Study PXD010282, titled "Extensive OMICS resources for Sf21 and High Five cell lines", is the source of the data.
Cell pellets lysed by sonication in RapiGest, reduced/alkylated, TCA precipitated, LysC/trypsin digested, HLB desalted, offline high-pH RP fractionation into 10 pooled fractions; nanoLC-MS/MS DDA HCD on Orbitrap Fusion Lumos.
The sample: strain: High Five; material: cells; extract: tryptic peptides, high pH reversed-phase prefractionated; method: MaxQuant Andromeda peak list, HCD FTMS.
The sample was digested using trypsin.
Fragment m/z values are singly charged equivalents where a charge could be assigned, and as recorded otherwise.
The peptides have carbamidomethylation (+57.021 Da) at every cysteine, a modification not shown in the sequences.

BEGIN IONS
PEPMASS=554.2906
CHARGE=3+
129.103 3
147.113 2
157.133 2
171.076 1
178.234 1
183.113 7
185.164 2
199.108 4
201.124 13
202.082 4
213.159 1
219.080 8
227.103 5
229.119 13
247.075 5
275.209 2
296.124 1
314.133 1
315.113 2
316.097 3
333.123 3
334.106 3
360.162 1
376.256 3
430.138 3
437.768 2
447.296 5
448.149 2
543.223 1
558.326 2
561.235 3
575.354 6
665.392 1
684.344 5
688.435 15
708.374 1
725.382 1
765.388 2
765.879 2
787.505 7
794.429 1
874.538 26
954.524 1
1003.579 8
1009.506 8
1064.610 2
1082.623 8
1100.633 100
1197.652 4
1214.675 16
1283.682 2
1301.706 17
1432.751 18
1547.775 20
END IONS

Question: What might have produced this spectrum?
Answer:
1. LDMSNPESVLQATKK | 99%

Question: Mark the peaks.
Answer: 1100.633 is y10 | 874.538 is y8 | 1547.775 is y14 | 1432.751 is y13 | 1301.706 is y12 | 1214.675 is y11 | 688.435 is y6 | 229.119 is b2 | 201.124 is a2 | 1003.579 is y9 | 1082.623 is y10-H2O | 219.080 is MS internal | 787.505 is y7 | 575.354 is y5 | 447.296 is y4 | 227.103 is PE internal | 247.075 is DM internal | 199.108 is PE-CO internal | 202.082 is SN internal | 1197.652 is y11-NH3 | 376.256 is y3 | 561.235 is b5 | 129.103 is y1-H2O | 316.097 is DMS-H2O internal | 334.106 is DMS internal | 333.123 is MSN internal | 765.388 is y14-H2O++ | 275.209 is y2 | 765.879 is y14-NH3++ | 147.113 is y1 | 558.326 is y5-NH3 | 315.113 is MSN-H2O internal | 448.149 is DMSN internal | 185.164 is VL-CO internal | 437.768 is y8++ | 543.223 is b5-H2O | 296.124 is PES-H2O internal | 213.159 is VL internal | 314.133 is PES internal | 360.162 is b3

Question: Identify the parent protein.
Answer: LDLR chaperone boca-like (LOC113498965, A0A7E5W366, Trichoplusia ni), residues 76 to 90.

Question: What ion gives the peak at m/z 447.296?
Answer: Identity of m/z 447.296: y4 - the last 4 residues (ATKK), charge 1+.

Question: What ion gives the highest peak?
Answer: mz=1100.633; ion=y10; description=the last 10 residues (PESVLQATKK), charge 1+

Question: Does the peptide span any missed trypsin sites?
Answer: 1, after K14.